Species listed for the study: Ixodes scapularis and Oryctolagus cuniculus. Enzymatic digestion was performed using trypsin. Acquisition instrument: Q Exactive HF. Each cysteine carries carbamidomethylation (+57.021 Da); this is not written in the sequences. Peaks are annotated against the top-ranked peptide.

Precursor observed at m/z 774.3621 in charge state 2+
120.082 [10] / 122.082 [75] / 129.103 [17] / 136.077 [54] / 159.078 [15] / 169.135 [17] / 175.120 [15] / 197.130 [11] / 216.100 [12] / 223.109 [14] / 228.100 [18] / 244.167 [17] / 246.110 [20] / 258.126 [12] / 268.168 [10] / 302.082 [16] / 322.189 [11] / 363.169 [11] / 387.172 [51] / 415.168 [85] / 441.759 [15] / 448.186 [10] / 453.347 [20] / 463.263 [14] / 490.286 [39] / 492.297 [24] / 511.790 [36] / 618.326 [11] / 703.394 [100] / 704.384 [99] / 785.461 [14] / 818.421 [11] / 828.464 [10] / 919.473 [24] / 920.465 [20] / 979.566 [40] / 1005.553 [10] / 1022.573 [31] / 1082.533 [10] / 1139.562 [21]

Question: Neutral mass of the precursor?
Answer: Taking the proton mass 1.00728 off the m/z and then multiplying by 2 gives 1546.710 Da.

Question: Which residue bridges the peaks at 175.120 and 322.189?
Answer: For a gap of 147.069, the match is phenylalanine (F), with residue mass 147.068.

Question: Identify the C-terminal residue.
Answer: R (arginine).

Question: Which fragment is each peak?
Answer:
* 120.082 = imm F
* 136.077 = imm Y
* 159.078 = b2
* 175.120 = y1
* 228.100 = b3-H2O
* 246.110 = b3
* 322.189 = y2
* 448.186 = b5-H2O
* 492.297 = y4
* 703.394 = y6
* 818.421 = y7
* 919.473 = y8
* 1082.533 = y9
* 1139.562 = y10

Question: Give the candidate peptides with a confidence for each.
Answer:
#1 TGSYGYTDPNGLFR (secure, 99%)